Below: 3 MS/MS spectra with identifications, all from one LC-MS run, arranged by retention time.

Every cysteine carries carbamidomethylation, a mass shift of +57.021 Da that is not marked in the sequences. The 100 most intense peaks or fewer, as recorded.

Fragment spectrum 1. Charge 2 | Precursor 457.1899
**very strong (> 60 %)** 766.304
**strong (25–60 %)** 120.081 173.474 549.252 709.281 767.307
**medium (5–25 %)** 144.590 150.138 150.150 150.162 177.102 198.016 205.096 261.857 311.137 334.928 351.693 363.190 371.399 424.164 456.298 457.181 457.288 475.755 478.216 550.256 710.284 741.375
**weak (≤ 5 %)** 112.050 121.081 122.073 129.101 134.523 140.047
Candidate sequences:
- FGCADSEK, 99%
Share of listed intensity explained: 64%
From protein: Phosphotransferase (hxk2, B6K6Z4)
Marked peaks: immonium F = 120.081 | y1-18 = 129.101 | a2 = 177.102 | b2 = 205.096 | y3 = 363.190 | y4 = 478.216 | y5 = 549.252 | y5+i = 550.256 | y6 = 709.281 | y6+i = 710.284 | y7 = 766.304 | y7+i = 767.307

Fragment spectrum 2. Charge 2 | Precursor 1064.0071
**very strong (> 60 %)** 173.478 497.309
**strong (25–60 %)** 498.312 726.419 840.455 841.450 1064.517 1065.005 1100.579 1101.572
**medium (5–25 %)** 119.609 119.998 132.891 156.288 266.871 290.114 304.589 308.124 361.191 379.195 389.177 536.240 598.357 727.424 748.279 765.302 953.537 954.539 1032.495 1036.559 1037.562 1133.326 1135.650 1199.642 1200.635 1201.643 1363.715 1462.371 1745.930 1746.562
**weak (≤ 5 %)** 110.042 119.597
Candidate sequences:
- YGSVENDYVM[Oxidation]LNGATPGPVK, 99%
Share of listed intensity explained: 54%
Marked peaks: b3-18 = 290.114 | b3 = 308.124 | b4-18 = 389.177 | y5 = 497.309 | y5+i = 498.312 | b5 = 536.240 | y6 = 598.357 | y8 = 726.419 | y8+i = 727.424 | b7-17 = 748.279 | b7 = 765.302 | y9 = 840.455 | y10 = 953.537 | y10+i = 954.539 | y11 = 1100.579 | y12-64 = 1135.650 | y12 = 1199.642 | y12+i = 1200.635 | y12+2i = 1201.643

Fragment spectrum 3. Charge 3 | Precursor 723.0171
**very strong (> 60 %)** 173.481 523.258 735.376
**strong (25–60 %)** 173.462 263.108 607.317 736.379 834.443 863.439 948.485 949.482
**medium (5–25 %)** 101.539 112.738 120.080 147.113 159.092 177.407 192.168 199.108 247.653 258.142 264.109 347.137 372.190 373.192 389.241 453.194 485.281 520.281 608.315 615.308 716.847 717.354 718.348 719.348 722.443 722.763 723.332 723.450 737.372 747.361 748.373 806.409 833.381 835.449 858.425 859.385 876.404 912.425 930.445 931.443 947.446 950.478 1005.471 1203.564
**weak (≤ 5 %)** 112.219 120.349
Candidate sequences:
- IGNSLFDEAGSQNVQSMIEK, 99%
Share of listed intensity explained: 54%
From protein: Phosphoglycerate kinase (pgk1, B6K4U7)
Marked peaks: immonium F = 120.080 | y1 = 147.113 | y2-18 = 258.142 | internal-QSM = 347.137 | b4 = 372.190 | y3 = 389.241 | b5 = 485.281 | y4 = 520.281 | y5 = 607.317 | y5+i = 608.315 | b6-17 = 615.308 | parent-17(3+) = 717.354 | y6-17 = 718.348 | y6-17+i = 719.348 | y6 = 735.376 | y6+i = 736.379 | b7 = 747.361 | y15-17(2+) = 833.381 | y7 = 834.443 | y7+i = 835.449 | b8-17 = 859.385 | b8 = 876.404 | b9 = 947.446 | y8 = 948.485 | y8+i = 949.482 | y8+2i = 950.478 | y11-17 = 1203.564

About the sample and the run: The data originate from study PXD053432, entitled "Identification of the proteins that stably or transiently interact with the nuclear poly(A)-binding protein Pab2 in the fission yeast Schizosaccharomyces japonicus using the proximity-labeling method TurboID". The sample under study is from Schizosaccharomyces japonicus. The protease used was trypsin. Mass spectrometer: Orbitrap Fusion. Fragmentation method: HCD.